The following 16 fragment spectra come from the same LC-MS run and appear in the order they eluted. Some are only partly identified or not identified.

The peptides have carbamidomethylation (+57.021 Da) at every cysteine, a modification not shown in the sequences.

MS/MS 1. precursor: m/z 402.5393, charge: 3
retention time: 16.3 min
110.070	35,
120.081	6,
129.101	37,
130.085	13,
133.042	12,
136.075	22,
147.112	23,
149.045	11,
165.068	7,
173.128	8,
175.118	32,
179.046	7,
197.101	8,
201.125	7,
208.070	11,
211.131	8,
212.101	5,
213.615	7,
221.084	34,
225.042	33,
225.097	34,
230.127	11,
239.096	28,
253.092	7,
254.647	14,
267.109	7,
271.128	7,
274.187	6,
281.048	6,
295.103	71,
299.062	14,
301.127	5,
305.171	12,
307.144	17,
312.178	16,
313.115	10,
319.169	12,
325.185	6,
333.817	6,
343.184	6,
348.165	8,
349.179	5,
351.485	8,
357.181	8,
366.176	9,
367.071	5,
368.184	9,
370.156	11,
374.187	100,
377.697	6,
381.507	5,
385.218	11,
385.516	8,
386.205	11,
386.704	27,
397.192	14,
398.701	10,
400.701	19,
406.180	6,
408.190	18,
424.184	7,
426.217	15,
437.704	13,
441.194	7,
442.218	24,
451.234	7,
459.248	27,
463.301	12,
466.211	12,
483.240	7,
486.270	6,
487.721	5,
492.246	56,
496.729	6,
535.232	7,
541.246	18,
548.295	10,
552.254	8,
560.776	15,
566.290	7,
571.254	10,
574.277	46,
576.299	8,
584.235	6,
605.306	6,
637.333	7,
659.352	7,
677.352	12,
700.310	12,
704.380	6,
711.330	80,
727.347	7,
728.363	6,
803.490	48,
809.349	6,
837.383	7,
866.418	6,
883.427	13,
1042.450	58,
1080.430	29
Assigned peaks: no ion series assigned
Likeliest peptide: unidentified

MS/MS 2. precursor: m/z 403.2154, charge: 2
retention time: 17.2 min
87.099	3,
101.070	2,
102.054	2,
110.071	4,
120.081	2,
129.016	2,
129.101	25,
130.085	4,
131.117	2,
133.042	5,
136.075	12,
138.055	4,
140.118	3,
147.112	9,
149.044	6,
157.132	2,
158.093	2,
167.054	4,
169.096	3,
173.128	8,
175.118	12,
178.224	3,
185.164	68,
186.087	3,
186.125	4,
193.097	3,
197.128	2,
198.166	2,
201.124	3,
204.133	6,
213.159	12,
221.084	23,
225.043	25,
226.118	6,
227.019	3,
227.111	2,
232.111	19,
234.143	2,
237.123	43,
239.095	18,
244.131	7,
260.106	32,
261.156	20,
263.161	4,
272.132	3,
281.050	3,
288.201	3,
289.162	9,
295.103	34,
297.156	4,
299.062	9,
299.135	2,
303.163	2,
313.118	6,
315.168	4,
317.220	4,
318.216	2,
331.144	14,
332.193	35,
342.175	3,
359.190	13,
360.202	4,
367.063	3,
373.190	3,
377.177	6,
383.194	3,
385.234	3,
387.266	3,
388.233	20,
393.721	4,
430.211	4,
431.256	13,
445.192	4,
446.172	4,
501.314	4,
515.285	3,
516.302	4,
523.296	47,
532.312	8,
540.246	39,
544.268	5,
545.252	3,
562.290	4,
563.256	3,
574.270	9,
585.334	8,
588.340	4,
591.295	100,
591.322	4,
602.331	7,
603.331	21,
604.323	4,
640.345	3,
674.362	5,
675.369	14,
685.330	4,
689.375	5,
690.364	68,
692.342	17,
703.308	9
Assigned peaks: no ion series assigned
Likeliest peptide: unknown

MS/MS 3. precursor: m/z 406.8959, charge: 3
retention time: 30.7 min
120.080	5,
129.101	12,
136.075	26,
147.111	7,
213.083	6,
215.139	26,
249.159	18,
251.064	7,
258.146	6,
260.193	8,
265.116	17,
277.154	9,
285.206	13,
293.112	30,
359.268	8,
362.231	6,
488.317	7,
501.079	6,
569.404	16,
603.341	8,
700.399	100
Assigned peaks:
| m/z | ion |
|---|---|
| 147.111 | y1 |
| 488.317 | y4 |
| 603.341 | y5 |
| 700.399 | y6 |
| 277.154 | b2 |
| 129.101 | y1-H2O |
| 249.159 | a2 |
| 265.116 | internal-YE-CO |
| 293.112 | internal-YE |
| 136.075 | immonium Y |
Likeliest peptide: LYEIPDVNKK
Assignment confidence: probable
Other contenders: nothing close
Mods: none | Molecular formula: C56H91N13O17 | Calculated mass: 1217.6656 Da

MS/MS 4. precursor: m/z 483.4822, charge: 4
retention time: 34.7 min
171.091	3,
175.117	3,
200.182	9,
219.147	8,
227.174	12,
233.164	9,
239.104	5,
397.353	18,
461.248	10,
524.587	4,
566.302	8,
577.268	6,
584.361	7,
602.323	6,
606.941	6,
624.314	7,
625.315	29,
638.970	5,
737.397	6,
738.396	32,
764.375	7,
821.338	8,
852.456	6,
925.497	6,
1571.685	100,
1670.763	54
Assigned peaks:
| m/z | ion |
|---|---|
| 175.117 | y1 |
| 577.268 | y4 |
| 821.338 | y6 |
| 1571.685 | y13 |
| 1670.763 | y14 |
| 233.164 | a2 |
Likeliest peptide: LFVGGLRDDHDEECLR
Assignment confidence: favoured
Other contenders: nothing close

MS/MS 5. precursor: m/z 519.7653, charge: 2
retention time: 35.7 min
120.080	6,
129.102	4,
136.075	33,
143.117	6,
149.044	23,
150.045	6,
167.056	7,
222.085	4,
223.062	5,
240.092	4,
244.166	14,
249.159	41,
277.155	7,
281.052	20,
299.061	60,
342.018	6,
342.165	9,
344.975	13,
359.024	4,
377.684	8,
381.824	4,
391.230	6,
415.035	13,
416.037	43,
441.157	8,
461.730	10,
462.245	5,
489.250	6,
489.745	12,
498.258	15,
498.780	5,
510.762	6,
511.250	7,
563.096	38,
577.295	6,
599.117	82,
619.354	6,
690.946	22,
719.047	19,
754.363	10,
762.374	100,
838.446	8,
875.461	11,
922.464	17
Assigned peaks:
| m/z | ion |
|---|---|
| 244.166 | y2 |
| 391.230 | y3 |
| 577.295 | y5 |
| 762.374 | y7 |
| 875.461 | y8 |
| 277.155 | b2 |
| 129.102 | y1-H2O |
| 249.159 | a2 |
| 510.762 | precursor-H2O(2+) |
| 511.250 | precursor-NH3(2+) |
| 120.080 | immonium F |
| 136.075 | immonium Y |
Likeliest peptide: YLGQADFPK
Assignment confidence: favoured
Other contenders: nothing close

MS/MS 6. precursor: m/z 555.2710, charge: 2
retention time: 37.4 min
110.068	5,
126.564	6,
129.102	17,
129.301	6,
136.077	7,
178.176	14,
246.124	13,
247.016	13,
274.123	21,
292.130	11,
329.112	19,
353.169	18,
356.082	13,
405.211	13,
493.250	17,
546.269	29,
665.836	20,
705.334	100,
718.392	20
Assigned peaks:
| m/z | ion |
|---|---|
| 493.250 | y5 |
| 705.334 | y7 |
| 353.169 | y7(2+) |
| 292.130 | b2 |
| 405.211 | b3 |
| 274.123 | b2-H2O |
| 546.269 | precursor-H2O(2+) |
| 136.077 | immonium Y |
Likeliest peptide: QYIPDGFGGR
Assignment confidence: uncertain
Other contenders: nothing close

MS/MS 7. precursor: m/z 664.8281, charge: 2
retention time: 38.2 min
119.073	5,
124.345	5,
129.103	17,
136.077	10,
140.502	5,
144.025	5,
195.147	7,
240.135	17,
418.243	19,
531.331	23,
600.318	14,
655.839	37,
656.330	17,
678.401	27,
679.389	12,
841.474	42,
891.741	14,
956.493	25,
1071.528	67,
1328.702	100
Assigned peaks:
| m/z | ion |
|---|---|
| 418.243 | y4 |
| 531.331 | y5 |
| 678.401 | y6 |
| 841.474 | y7 |
| 956.493 | y8 |
| 1071.528 | y9 |
| 600.318 | y10(2+) |
| 240.135 | b2-H2O |
| 655.839 | precursor-H2O(2+) |
| 656.330 | precursor-NH3(2+) |
| 136.077 | immonium Y |
Likeliest peptide: EKDDYFLGSVR
Assignment confidence: secure
Other contenders: nothing close
Mods: none | Molecular formula: C59H89N15O20 | Calculated mass: 1327.6408 Da

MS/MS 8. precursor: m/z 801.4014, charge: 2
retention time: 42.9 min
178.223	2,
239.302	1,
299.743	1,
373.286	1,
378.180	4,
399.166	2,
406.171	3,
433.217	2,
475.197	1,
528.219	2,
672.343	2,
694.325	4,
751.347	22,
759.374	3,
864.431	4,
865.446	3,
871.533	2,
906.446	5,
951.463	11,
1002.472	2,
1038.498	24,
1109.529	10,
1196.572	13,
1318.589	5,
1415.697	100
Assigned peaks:
| m/z | ion |
|---|---|
| 672.343 | y7 |
| 759.374 | y8 |
| 906.446 | y9 |
| 1415.697 | y14 |
Likeliest peptide: VSPPDSIFSPTQGGGR
Assignment confidence: favoured
Other contenders: nothing close

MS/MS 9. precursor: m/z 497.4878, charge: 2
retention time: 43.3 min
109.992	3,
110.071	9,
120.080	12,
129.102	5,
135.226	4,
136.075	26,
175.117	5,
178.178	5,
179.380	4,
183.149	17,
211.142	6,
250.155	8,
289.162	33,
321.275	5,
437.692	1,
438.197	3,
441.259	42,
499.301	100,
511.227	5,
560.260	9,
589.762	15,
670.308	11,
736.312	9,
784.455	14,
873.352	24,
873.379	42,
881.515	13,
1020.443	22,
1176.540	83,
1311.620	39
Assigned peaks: no ion series assigned
Likeliest peptide: unassigned
Part of the spectrum fits: KDDDVYHFVGYM(+15.99)PIGGR [z=4] - y3 289.162, y5 499.301, b6 736.312, b7 873.379, b8 1020.443, b10 1176.540

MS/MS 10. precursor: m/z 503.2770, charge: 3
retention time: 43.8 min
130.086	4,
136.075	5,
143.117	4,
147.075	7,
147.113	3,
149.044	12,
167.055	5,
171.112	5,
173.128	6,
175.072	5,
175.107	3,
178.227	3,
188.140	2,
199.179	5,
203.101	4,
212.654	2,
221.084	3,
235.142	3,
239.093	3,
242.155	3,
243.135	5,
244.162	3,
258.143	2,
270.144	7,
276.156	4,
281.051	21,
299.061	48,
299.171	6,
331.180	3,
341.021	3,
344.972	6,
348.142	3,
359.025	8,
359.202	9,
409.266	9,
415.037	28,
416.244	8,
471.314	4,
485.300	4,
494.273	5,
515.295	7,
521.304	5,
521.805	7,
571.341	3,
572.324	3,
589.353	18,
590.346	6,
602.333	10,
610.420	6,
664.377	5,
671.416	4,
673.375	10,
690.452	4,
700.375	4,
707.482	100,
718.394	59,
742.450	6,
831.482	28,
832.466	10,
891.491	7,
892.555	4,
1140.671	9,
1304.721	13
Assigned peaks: no ion series assigned
Likeliest peptide: not identified

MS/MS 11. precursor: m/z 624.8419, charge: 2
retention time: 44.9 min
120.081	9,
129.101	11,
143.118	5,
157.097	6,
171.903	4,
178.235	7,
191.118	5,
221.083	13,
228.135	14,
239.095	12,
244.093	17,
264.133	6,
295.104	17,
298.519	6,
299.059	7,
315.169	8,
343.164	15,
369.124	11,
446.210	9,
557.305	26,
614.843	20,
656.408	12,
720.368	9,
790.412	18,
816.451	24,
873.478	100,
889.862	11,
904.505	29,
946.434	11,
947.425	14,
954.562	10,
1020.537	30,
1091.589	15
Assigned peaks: no ion series assigned
Likeliest peptide: unknown

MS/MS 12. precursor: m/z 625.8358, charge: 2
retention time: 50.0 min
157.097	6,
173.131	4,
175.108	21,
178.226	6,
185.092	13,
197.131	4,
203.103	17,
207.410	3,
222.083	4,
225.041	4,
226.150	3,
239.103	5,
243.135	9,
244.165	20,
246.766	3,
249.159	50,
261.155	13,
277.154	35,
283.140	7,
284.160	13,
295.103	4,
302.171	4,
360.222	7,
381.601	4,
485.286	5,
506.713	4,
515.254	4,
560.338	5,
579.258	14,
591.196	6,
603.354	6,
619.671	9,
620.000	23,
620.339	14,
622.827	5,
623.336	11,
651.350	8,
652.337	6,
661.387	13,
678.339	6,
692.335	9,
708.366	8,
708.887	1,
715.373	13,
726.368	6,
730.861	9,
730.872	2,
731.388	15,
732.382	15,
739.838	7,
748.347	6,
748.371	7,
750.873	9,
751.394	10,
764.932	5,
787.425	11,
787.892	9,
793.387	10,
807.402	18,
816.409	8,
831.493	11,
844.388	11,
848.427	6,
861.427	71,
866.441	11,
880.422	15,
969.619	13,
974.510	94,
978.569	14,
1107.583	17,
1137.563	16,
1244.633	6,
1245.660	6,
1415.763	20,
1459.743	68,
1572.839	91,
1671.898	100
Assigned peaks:
| m/z | ion |
|---|---|
| 603.354 | y5 |
| 302.171 | y5(2+) |
| 732.382 | y6 |
| 861.427 | y7 |
| 974.510 | y8 |
| 1137.563 | y9 |
| 277.154 | b2 |
| 715.373 | y6-NH3 |
| 844.388 | y7-NH3 |
| 816.409 | b7-H2O |
| 249.159 | a2 |
Likeliest peptide: LYLEESVLER
Assignment confidence: favoured
Other contenders: nothing close
Another precursor seems to contribute: TTVISQHEFGITSLVNK [z=3] - b2 203.103, y2 261.155, y3 360.222, y5 560.338, y6 661.387, y8 831.493, y13 1459.743, y14 1572.839, y15 1671.898

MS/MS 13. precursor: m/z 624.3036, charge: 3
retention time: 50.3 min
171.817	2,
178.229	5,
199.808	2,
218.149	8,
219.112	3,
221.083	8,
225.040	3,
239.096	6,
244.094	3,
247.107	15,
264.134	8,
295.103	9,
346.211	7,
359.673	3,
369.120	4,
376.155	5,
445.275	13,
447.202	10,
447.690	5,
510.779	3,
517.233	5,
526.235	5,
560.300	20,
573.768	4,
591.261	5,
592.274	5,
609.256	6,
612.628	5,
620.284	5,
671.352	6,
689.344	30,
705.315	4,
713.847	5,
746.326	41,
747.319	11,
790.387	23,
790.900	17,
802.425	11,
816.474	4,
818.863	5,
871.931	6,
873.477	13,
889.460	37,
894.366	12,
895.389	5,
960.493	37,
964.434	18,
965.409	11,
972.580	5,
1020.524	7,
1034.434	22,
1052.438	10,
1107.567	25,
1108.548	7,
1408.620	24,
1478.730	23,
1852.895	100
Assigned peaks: no ion series assigned
Likeliest peptide: no peptide assigned

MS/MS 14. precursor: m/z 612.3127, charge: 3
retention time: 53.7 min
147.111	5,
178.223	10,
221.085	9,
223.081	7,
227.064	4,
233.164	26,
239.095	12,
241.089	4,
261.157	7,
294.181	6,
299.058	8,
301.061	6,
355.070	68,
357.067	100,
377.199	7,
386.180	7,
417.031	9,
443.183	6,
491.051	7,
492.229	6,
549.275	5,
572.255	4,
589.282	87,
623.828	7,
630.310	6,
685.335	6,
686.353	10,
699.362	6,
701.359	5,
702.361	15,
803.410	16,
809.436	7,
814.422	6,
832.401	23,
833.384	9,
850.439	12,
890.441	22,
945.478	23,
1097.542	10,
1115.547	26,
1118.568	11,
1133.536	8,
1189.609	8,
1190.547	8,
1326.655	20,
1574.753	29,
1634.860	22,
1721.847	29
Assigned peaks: no ion series assigned
Likeliest peptide: none found

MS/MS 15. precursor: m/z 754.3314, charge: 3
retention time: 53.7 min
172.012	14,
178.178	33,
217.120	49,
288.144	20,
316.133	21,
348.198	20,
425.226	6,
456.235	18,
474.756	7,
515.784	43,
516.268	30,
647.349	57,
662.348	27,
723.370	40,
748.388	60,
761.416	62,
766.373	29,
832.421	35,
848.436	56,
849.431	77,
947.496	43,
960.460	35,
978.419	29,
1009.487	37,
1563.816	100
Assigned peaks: no ion series assigned
Likeliest peptide: unknown

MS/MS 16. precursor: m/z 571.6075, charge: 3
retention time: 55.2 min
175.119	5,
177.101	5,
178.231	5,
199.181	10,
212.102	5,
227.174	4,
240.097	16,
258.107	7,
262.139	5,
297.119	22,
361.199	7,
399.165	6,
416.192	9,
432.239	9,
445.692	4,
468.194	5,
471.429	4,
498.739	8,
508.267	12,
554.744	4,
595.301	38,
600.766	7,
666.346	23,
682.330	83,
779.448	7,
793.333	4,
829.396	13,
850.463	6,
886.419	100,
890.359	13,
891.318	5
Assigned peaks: no ion series assigned
Likeliest peptide: unknown
Part of the spectrum fits: EQGFSSFWR [z=2] - y1 175.119, b2 258.107, y2 361.199, y3 508.267, y4 595.301, y5 682.330, y6 829.396, y7 886.419

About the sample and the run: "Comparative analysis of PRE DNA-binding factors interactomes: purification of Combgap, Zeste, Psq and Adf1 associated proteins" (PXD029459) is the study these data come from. The specimen is from Drosophila melanogaster. Sample details: strain: S2 cells; material: nuclear extract; extract: immunoprecipitation eluate. Proteolytic enzyme: trypsin. Instrument = Orbitrap Fusion Lumos.